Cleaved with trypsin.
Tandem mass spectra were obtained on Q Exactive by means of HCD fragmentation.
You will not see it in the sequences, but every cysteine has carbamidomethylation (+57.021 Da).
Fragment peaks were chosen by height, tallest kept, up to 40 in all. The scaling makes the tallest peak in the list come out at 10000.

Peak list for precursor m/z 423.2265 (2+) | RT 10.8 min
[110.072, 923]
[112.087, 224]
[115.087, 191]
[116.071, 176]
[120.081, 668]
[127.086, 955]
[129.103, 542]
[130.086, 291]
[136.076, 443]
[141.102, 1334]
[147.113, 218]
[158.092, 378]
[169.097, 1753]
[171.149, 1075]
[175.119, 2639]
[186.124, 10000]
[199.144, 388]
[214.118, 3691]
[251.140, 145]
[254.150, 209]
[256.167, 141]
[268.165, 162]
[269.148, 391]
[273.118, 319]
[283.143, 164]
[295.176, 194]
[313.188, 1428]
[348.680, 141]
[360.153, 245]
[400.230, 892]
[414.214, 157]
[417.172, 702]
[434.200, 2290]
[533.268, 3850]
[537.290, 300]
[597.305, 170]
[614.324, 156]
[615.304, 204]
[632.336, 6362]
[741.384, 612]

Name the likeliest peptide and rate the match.
NVVVGSDR
Reliability: 0.99

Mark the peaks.
y1+ = 175.119 | y4+ = 434.200 | y5+ = 533.268 | y6+ = 632.336 | b2+ = 214.118 | b3+ = 313.188 | y1-NH3+ = 158.092 | y2-NH3+ = 273.118 | y3-NH3+ = 360.153 | y4-NH3+ = 417.172 | y6-H2O+ = 614.324 | y6-NH3+ = 615.304 | b3-H2O+ = 295.176 | a2+ = 186.124 | int(VV-CO) = 171.149 | int(VV) = 199.144 | int(VVG) = 256.167 | Imm-R-NH3 = 112.087

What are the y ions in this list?
y1, y4, y5 and y6.

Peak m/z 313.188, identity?
The ion observed at m/z 313.188 is b3+. It represents the first 3 residues (NVV), charge 1+.

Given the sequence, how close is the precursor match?
Theoretical m/z 423.2274; mass error -2.2 ppm.